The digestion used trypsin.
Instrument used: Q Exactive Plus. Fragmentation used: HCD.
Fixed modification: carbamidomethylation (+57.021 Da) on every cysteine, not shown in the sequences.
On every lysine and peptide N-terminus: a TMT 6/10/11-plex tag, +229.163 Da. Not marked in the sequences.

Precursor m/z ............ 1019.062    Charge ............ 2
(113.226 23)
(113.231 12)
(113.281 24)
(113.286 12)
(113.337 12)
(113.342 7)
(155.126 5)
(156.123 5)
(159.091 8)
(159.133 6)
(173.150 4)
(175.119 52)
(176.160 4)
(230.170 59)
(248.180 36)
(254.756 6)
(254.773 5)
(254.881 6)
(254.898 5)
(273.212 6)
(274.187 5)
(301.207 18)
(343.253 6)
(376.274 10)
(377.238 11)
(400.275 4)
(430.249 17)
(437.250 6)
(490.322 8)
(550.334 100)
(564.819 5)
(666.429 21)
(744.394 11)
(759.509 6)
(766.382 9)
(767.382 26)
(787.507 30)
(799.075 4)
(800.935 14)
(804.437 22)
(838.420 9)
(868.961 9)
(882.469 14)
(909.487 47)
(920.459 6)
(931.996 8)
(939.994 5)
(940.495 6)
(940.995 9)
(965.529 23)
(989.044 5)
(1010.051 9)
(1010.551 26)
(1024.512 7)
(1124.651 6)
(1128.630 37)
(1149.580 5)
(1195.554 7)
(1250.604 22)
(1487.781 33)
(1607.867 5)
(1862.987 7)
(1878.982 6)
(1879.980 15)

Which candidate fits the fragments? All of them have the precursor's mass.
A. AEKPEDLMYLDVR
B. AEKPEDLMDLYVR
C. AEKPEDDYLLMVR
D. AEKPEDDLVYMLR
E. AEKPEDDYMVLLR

B, i.e. AEKPEDLMDLYVR. The b and y ions that match come to 16 for A, 21 for B, 16 for C, 14 for D and 14 for E.

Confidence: 0.99
Fragment ions:
175.119: y1
230.170: tag ion
273.212: a1
274.187: y2
301.207: b1
430.249: b2
437.250: y3
550.334: y4
564.819: b6 2+
744.394: b9 2+
759.509: a3
787.507: b3
800.935: b10 2+
804.437: y11 2+
868.961: y12 2+
882.469: b11 2+
909.487: y7
931.996: b12 2+
1010.051: p-H2O 2+
1010.551: p-NH3 2+
1024.512: y8
1128.630: b6
1250.604: y10
1487.781: b9
1607.867: y11
1862.987: b12